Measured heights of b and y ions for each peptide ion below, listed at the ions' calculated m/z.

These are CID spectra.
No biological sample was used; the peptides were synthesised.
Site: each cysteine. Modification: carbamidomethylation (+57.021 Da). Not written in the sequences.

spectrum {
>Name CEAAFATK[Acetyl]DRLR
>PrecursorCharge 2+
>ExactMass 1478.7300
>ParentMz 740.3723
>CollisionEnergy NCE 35
mz;RA;label
595.836;100;y(10)++
444.304;79;y(3)
361.118;35;b(3)
1036.440;27;b(9)
288.203;21;y(2)
1305.626;18;b(11)
290.081;13;b(2)
432.155;12;b(4)
560.317;9;y(9)++
579.223;9;b(5)
1192.542;9;b(10)
461.210;8;b(8)++
524.799;8;y(8)++
650.260;8;b(6)
559.331;6;y(4)
660.357;6;y(11)++
901.521;6;y(7)
1048.590;5;y(8)
451.264;4;y(7)++
830.484;4;y(6)
1190.664;4;y(10)
415.746;3;y(6)++
729.437;3;y(5)
921.413;3;b(8)
653.316;2;b(11)++
751.308;2;b(7)
1119.627;2;y(9)
}

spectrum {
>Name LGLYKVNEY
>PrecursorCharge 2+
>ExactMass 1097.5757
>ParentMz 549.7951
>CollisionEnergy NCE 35
mz;RA;label
917.509;100;b(8)
815.393;83;y(6)
464.742;55;y(7)++
182.081;43;y(1)
652.330;40;y(5)
459.258;35;b(8)++
788.466;31;b(7)
928.477;28;y(7)
985.499;26;y(8)
284.197;20;b(3)
674.424;20;b(6)
447.260;18;b(4)
425.167;11;y(3)
524.235;9;y(4)
575.355;8;b(5)
171.113;7;b(2)
311.124;7;y(2)
394.737;3;b(7)++
493.253;3;y(8)++
408.200;2;y(6)++
}

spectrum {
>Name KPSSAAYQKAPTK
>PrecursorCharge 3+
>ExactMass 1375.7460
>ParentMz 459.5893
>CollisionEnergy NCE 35
mz;RA;label
453.756;100;y(8)++
624.833;81;y(12)++
615.828;25;b(12)++
417.211;17;b(8)++
576.306;15;y(11)++
416.250;13;y(4)
542.293;12;b(6)
544.345;10;y(5)
345.213;8;y(3)
532.790;6;y(10)++
672.404;6;y(6)
418.237;5;y(7)++
705.357;5;b(7)
226.155;4;b(2)
833.415;4;b(8)
147.113;2;y(1)
208.629;2;y(4)++
313.187;2;b(3)
353.182;2;b(7)++
400.219;2;b(4)
481.259;2;b(9)++
516.777;2;b(10)++
200.613;1;b(4)++
271.650;1;b(6)++
272.676;1;y(5)++
471.256;1;b(5)
489.274;1;y(9)++
565.304;1;b(11)++
835.467;1;y(7)
}

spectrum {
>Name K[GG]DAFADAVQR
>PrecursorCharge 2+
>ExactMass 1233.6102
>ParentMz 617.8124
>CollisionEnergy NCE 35
mz;RA;label
877.453;100;y(8)
659.347;91;y(6)
806.416;78;y(7)
588.310;69;y(5)
473.283;66;y(4)
576.278;50;b(4)
358.172;34;b(2)
429.209;33;b(3)
303.178;27;y(2)
762.342;26;b(6)
402.246;24;y(3)
647.315;23;b(5)
932.447;21;b(8)
992.480;17;y(9)
833.379;16;b(7)
1060.506;9;b(9)
403.711;5;y(7)++
496.743;5;y(9)++
439.230;3;y(8)++
530.757;3;b(9)++
175.119;2;y(1)
417.193;2;b(7)++
330.177;1;y(6)++
}

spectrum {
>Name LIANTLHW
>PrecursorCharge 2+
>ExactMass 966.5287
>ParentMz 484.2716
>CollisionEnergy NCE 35
mz;RA;label
741.368;100;y(6)
227.175;33;b(2)
670.331;10;y(5)
298.213;5;b(3)
342.156;4;y(2)
455.240;4;y(3)
556.288;4;y(4)
763.446;4;b(7)
205.097;2;y(1)
412.255;2;b(4)
513.303;2;b(5)
854.452;2;y(7)
427.730;1;y(7)++
626.387;1;b(6)
}

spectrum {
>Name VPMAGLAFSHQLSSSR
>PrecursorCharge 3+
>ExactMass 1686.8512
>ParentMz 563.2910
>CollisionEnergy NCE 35
mz;RA;label
746.372;100;y(14)++
645.333;95;y(12)++
680.852;70;y(13)++
794.899;70;y(15)++
524.762;40;y(9)++
549.299;25;y(5)
436.215;15;y(4)
616.823;15;y(11)++
677.358;15;y(6)
713.861;15;b(14)++
197.128;10;b(2)
399.206;10;b(4)
407.712;10;y(7)++
451.228;10;y(8)++
506.258;10;b(10)++
626.829;10;b(12)++
}

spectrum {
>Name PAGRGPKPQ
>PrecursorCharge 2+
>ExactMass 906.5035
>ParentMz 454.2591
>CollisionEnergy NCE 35
mz;RA;label
664.389;100;b(7)
244.129;74;y(2)
381.224;34;b(8)++
147.076;10;y(1)
739.421;10;y(7)
332.698;9;b(7)++
372.224;9;y(3)
382.220;9;b(4)
405.733;9;y(8)++
370.214;7;y(7)++
810.458;7;y(8)
439.241;5;b(5)
526.298;5;y(5)
169.097;3;b(2)
226.119;2;b(3)
341.703;2;y(6)++
469.277;2;y(4)
536.294;1;b(6)
}

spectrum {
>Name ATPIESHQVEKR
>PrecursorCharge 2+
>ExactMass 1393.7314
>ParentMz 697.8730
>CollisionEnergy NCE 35
mz;RA;label
611.831;100;y(10)++
883.474;10;y(7)
303.214;8;y(2)
1092.532;8;b(10)
1012.517;7;y(8)
796.442;5;y(6)
659.383;4;y(5)
662.354;4;y(11)++
506.762;3;y(8)++
531.325;3;y(4)
1220.627;3;b(11)
1222.654;3;y(10)
432.257;2;y(3)
864.421;2;b(8)
963.489;2;b(9)
1125.601;1;y(9)
}

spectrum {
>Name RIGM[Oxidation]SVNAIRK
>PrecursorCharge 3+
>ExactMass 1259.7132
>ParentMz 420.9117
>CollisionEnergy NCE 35
mz;RA;label
601.378;100;y(5)
561.281;48;b(5)
487.335;24;y(4)
301.193;19;y(5)++
474.249;19;b(4)
557.811;19;b(10)++
394.243;14;y(7)++
281.144;12;b(5)++
660.350;10;b(6)
416.298;7;y(3)
270.192;5;b(2)
303.214;5;y(2)
327.214;5;b(3)
350.727;5;y(6)++
387.700;5;b(7)++
237.628;2;b(4)++
244.171;2;y(4)++
330.679;2;b(6)++
}

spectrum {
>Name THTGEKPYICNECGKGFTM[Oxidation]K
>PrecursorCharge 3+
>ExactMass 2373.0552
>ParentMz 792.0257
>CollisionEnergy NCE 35
mz;RA;label
1068.482;100;y(18)++
1017.958;58;y(17)++
727.381;21;y(6)
924.926;16;y(15)++
715.822;15;b(12)++
599.286;14;y(5)
1027.521;14;b(9)
239.114;12;b(2)
654.321;12;b(6)
674.278;10;y(11)++
594.279;8;b(10)++
1040.964;8;b(18)++
526.226;7;b(5)
730.820;7;y(12)++
784.402;7;y(7)
860.878;7;y(14)++
888.396;7;b(15)++
944.433;7;y(8)
990.441;7;b(17)++
1114.482;7;b(19)++
1187.551;7;b(10)
340.162;5;b(3)
751.373;5;b(7)
916.906;5;b(16)++
395.196;4;y(3)
397.183;4;b(4)
472.720;4;y(8)++
514.264;4;b(9)++
651.301;4;b(11)++
914.437;4;b(8)
1347.549;4;y(11)
294.148;3;y(2)
300.147;3;y(5)++
376.190;3;b(7)++
537.241;3;y(9)++
542.264;3;y(4)
824.348;3;b(14)++
989.447;3;y(16)++
1073.475;3;y(9)
1720.749;3;y(14)
271.636;1;y(4)++
}

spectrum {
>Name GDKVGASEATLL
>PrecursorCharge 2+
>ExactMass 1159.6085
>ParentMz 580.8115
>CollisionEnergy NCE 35
mz;RA;label
515.264;100;b(11)++
916.437;59;b(10)
528.278;37;b(6)
1029.521;31;b(11)
744.352;29;b(8)
815.389;28;b(9)
400.219;25;b(4)
245.186;21;y(2)
633.345;20;y(6)
457.241;19;b(5)
458.722;19;b(10)++
761.404;19;y(8)
860.472;19;y(9)
615.310;17;b(7)
552.301;13;y(11)++
546.313;12;y(5)
417.271;11;y(4)
494.787;11;y(10)++
301.151;8;b(3)
704.383;8;y(7)
346.234;7;y(3)
372.680;1;b(8)++
408.198;1;b(9)++
988.567;1;y(10)
}

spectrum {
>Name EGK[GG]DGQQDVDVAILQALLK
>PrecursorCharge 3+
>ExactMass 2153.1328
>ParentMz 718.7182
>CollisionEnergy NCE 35
mz;RA;label
947.979;100;b(17)++
685.461;98;y(6)
798.545;91;y(7)
869.582;86;y(8)
572.377;74;y(5)
678.805;64;b(12)++
643.286;51;b(11)++
791.889;42;b(14)++
444.318;37;y(4)
891.437;35;b(16)++
735.347;30;b(13)++
1083.677;27;y(10)
260.197;25;y(2)
593.752;23;b(10)++
1004.521;23;b(18)++
855.918;20;b(15)++
373.281;15;y(3)
536.239;15;b(9)++
968.650;15;y(9)
729.316;12;b(6)
429.209;10;b(3)
857.375;10;b(7)
1071.470;8;b(9)
399.776;6;y(7)++
486.704;6;b(8)++
805.959;6;y(15)++
863.473;6;y(16)++
972.402;6;b(8)
484.829;5;y(9)++
544.236;5;b(4)
343.234;4;y(6)++
1186.497;4;b(10)
215.108;3;b(3)++
601.258;3;b(5)
1285.566;3;b(11)
649.390;2;y(12)++
1182.746;2;y(11)
1356.603;2;b(12)
542.342;1;y(10)++
591.876;1;y(11)++
984.542;1;y(17)++
1297.773;1;y(12)
1469.687;1;b(13)
}

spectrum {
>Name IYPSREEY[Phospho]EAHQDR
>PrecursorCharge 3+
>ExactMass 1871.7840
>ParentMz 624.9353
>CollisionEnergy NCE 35
mz;RA;label
798.826;100;y(12)++
750.299;8;y(11)++
849.843;6;b(13)++
277.155;4;b(2)
880.357;4;y(13)++
499.690;3;y(7)++
555.263;2;y(4)
313.654;1;y(5)++
418.204;1;y(3)
728.301;1;b(11)++
}